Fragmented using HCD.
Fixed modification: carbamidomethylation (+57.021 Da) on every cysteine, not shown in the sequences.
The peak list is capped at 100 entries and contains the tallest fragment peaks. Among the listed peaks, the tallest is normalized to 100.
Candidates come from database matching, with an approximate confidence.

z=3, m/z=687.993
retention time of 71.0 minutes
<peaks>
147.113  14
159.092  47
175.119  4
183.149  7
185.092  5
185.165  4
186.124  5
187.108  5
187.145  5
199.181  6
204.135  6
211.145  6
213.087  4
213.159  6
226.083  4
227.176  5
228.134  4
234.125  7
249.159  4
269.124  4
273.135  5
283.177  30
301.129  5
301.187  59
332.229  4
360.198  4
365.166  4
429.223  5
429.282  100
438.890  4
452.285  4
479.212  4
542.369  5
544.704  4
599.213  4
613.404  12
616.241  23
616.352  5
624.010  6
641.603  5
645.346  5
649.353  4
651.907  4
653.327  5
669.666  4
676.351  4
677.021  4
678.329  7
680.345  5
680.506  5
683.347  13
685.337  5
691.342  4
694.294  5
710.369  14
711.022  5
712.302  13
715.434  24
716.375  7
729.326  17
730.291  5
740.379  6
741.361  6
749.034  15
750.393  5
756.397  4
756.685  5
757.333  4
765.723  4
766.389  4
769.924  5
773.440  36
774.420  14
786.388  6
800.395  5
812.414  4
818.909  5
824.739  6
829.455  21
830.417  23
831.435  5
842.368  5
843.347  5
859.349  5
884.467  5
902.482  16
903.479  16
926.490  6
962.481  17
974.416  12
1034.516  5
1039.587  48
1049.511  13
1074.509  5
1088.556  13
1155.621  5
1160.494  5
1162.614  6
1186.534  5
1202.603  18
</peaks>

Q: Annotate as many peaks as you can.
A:
- y_1+, 147.113
- y_3+, 332.229
- y_4+, 429.282
- y_5+, 542.369
- y_6+, 613.404
- y_7+, 773.440
- y_8+, 902.482
- y_9+, 1088.556
- y_10+, 1202.603
- b_2+, 213.087
- b_6+, 616.241
- b_7+, 729.326
- b_9+, 974.416
- b_10+, 1160.494
- y_7-NH3+, 756.397
- y_8-H2O+, 884.467
- b_6-NH3+, 599.213
- b_7-NH3+, 712.302
- b_8-H2O+, 842.368
- b_8-NH3+, 843.347
- a_2+, 185.092
- internal-PGK, 283.177
- immonium W, 159.092
- y_8+ isotope, 903.479

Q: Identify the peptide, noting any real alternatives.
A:
1. PDGTMNLMNWECAIPGKK	firm

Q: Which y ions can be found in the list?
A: y1, y3, y4, y5, y6, y7, y8, y9 and y10.